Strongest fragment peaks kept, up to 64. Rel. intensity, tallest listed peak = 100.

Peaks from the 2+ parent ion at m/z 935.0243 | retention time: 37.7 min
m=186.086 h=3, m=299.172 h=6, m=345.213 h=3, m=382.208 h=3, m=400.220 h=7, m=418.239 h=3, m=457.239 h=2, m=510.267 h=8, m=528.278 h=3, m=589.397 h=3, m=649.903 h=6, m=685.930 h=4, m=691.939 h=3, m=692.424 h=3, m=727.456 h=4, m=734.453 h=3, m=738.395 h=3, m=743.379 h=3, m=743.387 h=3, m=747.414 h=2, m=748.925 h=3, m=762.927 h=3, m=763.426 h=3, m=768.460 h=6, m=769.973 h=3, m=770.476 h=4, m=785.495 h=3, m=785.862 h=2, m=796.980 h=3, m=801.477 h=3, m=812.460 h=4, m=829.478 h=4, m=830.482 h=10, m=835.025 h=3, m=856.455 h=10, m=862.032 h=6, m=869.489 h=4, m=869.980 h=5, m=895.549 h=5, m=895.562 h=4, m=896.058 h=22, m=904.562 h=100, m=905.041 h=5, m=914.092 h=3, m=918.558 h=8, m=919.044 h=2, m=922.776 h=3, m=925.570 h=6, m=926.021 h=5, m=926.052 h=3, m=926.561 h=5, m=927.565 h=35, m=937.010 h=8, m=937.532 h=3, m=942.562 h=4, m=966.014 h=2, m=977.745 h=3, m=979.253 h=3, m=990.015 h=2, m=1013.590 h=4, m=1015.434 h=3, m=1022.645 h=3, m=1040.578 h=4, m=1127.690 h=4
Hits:
#1 ANLTQSQIALNEKLVNL - 0.99
Mods: none; Elemental formula: C81H141N23O27; Calculated mass: 1868.0367 Da; Share of listed intensity explained: 20%; Cleavages seen: 11 of 16; Taxon: Mus musculus
Interpreted peaks:
m=186.086 h=3 b(2), m=299.172 h=6 b(3), m=345.213 h=3 y(3), m=382.208 h=3 b(4)-18, m=400.220 h=7 b(4), m=418.239 h=3 ?, m=457.239 h=2 ?, m=510.267 h=8 b(5)-18, m=528.278 h=3 b(5), m=589.397 h=3 ?, m=649.903 h=6 ?, m=685.930 h=4 ?, m=691.939 h=3 ?, m=692.424 h=3 ?, m=727.456 h=4 ?, m=734.453 h=3 ?, m=738.395 h=3 ?, m=743.379 h=3 b(7), m=743.387 h=3 ?, m=747.414 h=2 ?, m=748.925 h=3 ?, m=762.927 h=3 b(14)(2+), m=763.426 h=3 b(14)(2+) M+1, m=768.460 h=6 ?, m=769.973 h=3 ?, m=770.476 h=4 ?, m=785.495 h=3 ?, m=785.862 h=2 ?, m=796.980 h=3 ?, m=801.477 h=3 ?, m=812.460 h=4 b(15)(2+), m=829.478 h=4 y(7), m=830.482 h=10 ?, m=835.025 h=3 ?, m=856.455 h=10 b(8), m=862.032 h=6 ?, m=869.489 h=4 b(16)(2+), m=869.980 h=5 ?, m=895.549 h=5 ?, m=895.562 h=4 ?, m=896.058 h=22 ?, m=904.562 h=100 ?, m=905.041 h=5 ?, m=914.092 h=3 ?, m=918.558 h=8 ?, m=919.044 h=2 ?, m=922.776 h=3 ?, m=925.570 h=6 ?, m=926.021 h=5 p-18(2+), m=926.052 h=3 ?, m=926.561 h=5 ?, m=927.565 h=35 ?, m=937.010 h=8 ?, m=937.532 h=3 ?, m=942.562 h=4 y(8), m=966.014 h=2 ?, m=977.745 h=3 ?, m=979.253 h=3 ?, m=990.015 h=2 ?, m=1013.590 h=4 y(9), m=1015.434 h=3 ?, m=1022.645 h=3 ?, m=1040.578 h=4 b(10), m=1127.690 h=4 ?

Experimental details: The material is from Mus musculus. Sample details: material: pancreas; extract: endogenous peptide extract. Prep note: protease digestion skipped. Mass spectrometer: timsTOF HT.